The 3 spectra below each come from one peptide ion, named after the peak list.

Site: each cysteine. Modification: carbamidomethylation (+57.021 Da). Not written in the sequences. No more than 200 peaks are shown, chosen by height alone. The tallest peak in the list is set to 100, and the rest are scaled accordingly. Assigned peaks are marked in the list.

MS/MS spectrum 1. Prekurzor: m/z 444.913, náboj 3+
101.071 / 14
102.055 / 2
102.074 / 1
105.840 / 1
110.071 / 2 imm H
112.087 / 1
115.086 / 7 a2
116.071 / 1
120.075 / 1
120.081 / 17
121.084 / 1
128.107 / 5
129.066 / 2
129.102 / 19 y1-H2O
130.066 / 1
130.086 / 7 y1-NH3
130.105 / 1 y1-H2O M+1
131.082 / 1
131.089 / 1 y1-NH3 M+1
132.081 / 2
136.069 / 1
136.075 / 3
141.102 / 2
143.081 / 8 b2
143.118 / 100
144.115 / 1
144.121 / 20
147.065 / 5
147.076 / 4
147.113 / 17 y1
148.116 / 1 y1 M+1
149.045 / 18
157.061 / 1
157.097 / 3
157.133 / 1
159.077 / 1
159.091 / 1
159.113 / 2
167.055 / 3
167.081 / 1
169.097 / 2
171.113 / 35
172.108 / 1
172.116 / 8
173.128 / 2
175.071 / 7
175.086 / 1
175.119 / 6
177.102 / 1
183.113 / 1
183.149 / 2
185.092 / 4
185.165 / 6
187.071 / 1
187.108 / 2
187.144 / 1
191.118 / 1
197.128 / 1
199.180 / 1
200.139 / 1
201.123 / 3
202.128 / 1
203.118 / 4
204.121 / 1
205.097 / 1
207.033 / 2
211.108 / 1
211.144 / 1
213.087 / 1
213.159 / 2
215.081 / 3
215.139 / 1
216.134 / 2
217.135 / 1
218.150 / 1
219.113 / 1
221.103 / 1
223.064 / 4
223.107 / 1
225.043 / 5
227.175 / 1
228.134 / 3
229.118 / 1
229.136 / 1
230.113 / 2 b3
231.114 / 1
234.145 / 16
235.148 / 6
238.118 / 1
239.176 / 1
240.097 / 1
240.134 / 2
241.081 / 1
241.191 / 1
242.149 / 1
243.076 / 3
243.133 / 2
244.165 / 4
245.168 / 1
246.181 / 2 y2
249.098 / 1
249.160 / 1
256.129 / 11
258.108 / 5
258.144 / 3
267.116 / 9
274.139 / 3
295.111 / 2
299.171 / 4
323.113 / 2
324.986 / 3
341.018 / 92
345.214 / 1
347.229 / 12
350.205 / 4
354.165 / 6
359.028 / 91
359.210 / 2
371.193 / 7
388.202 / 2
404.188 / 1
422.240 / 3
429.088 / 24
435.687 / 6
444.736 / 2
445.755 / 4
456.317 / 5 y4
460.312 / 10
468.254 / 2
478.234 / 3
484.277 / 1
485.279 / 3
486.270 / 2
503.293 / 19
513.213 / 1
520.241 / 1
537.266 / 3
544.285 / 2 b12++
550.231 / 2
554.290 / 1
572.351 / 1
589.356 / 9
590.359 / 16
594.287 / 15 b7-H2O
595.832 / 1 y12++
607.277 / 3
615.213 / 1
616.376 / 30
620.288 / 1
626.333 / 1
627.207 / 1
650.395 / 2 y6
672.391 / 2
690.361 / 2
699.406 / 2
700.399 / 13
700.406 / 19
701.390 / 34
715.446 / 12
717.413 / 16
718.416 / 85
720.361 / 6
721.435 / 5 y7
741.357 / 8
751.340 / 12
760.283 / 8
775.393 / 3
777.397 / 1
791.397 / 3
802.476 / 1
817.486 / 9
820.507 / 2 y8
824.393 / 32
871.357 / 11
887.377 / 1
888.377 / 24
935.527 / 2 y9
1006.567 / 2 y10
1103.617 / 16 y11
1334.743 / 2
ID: AASPADVAGHPLVK (90%)

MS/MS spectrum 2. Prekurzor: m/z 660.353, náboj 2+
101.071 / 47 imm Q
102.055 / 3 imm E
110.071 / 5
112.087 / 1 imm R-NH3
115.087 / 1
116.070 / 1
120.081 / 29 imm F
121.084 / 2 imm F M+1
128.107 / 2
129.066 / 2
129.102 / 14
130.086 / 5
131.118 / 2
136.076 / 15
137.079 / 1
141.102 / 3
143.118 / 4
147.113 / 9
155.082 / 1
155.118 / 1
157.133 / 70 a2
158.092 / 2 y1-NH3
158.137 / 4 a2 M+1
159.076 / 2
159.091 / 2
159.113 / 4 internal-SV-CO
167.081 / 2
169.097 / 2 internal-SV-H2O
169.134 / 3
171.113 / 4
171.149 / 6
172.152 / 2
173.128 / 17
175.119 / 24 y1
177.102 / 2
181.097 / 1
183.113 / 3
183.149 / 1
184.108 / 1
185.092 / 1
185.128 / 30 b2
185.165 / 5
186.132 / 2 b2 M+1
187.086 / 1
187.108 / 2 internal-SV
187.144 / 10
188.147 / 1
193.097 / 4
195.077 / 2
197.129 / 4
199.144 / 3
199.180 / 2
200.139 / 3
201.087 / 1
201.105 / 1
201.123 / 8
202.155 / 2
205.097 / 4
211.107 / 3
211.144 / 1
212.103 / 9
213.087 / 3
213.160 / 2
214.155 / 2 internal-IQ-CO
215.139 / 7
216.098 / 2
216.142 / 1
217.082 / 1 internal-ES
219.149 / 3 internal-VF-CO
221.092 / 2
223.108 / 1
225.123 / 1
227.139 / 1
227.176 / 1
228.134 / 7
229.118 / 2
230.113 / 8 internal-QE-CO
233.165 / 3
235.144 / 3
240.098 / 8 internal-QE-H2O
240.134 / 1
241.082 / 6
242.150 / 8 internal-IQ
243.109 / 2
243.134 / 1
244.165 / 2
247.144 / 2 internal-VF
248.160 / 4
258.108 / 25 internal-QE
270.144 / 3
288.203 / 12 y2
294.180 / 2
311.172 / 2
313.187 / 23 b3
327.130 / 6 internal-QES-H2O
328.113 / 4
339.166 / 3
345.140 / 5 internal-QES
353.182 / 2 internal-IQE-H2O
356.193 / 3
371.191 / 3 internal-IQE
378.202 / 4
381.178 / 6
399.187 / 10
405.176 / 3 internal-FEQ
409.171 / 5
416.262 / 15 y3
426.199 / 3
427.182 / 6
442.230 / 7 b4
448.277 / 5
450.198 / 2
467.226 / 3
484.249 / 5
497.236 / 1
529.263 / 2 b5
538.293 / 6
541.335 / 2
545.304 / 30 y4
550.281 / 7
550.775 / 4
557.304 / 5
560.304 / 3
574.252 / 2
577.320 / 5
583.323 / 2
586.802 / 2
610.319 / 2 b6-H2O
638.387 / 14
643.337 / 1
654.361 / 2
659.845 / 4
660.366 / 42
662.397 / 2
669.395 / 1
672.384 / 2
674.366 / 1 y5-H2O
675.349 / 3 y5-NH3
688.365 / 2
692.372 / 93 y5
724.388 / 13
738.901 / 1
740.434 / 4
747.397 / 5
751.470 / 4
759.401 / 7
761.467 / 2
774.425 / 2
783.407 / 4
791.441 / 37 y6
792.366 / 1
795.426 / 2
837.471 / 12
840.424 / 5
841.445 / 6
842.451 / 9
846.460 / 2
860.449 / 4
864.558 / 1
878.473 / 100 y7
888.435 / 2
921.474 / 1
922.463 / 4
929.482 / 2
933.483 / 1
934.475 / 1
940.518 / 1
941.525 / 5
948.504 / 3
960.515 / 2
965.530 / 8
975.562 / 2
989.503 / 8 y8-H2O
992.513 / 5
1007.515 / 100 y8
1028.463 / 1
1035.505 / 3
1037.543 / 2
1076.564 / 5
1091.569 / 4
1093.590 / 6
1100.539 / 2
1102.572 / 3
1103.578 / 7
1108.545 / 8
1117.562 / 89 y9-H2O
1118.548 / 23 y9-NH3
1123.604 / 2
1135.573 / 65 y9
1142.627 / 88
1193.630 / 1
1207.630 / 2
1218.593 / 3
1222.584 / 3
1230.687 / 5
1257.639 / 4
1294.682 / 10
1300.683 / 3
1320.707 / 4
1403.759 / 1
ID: AIQESVFEQLR (99%)

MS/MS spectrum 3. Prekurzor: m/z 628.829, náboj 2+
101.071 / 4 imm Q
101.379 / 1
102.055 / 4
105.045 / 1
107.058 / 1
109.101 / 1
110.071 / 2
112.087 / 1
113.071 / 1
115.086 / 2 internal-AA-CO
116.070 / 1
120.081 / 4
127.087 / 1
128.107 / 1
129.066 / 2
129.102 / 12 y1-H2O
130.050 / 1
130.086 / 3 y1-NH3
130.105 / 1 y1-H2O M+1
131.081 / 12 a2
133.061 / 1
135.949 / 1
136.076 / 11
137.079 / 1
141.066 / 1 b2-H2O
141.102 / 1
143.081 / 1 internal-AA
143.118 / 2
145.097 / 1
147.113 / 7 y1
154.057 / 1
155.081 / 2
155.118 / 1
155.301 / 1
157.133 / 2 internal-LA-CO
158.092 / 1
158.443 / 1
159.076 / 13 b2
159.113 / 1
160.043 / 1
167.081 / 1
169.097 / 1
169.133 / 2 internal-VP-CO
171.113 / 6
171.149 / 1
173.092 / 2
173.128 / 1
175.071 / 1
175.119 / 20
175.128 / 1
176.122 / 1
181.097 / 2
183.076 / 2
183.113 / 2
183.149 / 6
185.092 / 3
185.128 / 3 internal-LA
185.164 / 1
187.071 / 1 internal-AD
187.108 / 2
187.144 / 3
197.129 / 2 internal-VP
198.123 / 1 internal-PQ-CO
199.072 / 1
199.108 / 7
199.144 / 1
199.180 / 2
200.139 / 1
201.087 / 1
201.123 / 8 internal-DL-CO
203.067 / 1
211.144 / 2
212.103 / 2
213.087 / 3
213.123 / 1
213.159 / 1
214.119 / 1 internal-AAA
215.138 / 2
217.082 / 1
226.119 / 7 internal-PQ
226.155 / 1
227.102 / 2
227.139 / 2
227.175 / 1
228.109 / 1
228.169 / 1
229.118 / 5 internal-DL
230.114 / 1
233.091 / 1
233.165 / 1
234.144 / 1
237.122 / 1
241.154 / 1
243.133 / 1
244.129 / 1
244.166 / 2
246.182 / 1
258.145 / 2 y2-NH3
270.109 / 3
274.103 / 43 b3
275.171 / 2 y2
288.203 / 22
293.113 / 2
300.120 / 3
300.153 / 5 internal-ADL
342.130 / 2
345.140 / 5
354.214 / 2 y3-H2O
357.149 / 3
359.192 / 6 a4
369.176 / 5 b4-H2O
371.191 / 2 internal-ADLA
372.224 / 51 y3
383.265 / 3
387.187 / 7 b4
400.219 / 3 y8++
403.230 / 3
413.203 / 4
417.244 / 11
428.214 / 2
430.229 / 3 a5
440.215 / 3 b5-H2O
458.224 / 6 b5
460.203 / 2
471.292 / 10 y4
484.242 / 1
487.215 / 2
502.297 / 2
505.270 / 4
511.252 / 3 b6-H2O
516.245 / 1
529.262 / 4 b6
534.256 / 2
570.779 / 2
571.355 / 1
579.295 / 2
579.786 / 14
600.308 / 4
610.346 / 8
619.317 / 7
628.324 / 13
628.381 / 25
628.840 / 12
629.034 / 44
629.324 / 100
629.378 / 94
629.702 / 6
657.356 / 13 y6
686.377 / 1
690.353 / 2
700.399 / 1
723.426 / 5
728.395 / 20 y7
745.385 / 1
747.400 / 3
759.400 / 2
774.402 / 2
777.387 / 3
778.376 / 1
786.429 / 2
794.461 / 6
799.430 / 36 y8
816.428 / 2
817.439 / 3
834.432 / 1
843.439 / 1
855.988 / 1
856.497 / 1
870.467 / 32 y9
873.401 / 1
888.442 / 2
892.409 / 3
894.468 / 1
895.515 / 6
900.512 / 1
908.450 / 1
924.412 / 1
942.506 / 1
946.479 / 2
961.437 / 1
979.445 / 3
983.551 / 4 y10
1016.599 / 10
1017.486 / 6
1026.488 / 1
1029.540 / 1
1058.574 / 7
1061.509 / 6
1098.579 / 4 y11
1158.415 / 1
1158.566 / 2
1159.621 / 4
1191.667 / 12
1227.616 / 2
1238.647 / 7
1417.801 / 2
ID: SADLAAAADVPQK (99%)

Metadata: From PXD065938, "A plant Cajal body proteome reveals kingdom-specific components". Organism(s): Nicotiana benthamiana. The digest was prepared with trypsin. Multiply charged fragments may be listed at their singly charged m/z, since the data were charge-deconvoluted.